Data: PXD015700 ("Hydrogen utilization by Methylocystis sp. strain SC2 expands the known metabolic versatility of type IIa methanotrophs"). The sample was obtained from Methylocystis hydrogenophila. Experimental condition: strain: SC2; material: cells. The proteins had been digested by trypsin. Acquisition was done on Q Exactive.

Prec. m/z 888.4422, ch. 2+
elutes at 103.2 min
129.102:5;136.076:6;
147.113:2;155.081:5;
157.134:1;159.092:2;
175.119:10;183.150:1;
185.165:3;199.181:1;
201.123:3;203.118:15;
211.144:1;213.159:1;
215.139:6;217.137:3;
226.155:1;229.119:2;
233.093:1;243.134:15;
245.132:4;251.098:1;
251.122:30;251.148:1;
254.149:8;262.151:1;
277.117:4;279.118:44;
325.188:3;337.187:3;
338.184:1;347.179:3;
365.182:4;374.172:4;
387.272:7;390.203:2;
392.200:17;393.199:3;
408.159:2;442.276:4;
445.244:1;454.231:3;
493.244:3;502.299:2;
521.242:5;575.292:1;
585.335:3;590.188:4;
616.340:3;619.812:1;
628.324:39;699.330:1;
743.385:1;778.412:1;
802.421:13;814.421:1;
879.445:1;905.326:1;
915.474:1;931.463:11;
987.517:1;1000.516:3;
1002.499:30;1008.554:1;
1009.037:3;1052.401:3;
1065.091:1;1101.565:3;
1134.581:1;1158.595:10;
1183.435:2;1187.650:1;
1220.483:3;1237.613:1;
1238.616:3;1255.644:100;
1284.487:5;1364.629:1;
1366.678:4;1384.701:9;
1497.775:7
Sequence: FMLEPGVAEWNDLVR
Est. probability: 0.99
Matched intensity: 78%; Bond coverage: 12 of 14; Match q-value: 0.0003; From protein: Glutamate--tRNA ligase (gltX, A0ABX6EJR6); Order not fixed by the main ion series: F1-M2, L13-V14
Assignments: 1255.644 = y11, 279.118 = b2, 628.324 = y11++, 1002.499 = y8, 251.122 = a2, 392.200 = b3, 243.134 = internal LE, 802.421 = y6, 931.463 = y7, 1158.595 = y10, 175.119 = y1, 254.149 = internal PGV, 387.272 = y3, 1497.775 = y13, 215.139 = internal LE-CO, 155.081 = internal PG, 521.242 = b4, 374.172 = internal MLE, 245.132 = internal ML, 1366.678 = y12-H2O, 1101.565 = y9, 493.244 = y8-NH3++, 325.188 = internal PGVA, 217.137 = internal ML-CO, 1238.616 = y11-NH3, 201.123 = internal DL-CO, 616.340 = y5, 454.231 = internal PGVAE, 185.165 = internal LV-CO, 229.119 = internal DL, 502.299 = y4, 159.092 = immonium W, 213.159 = internal LV, 619.812 = y11-NH3++, 879.445 = precursor-H2O++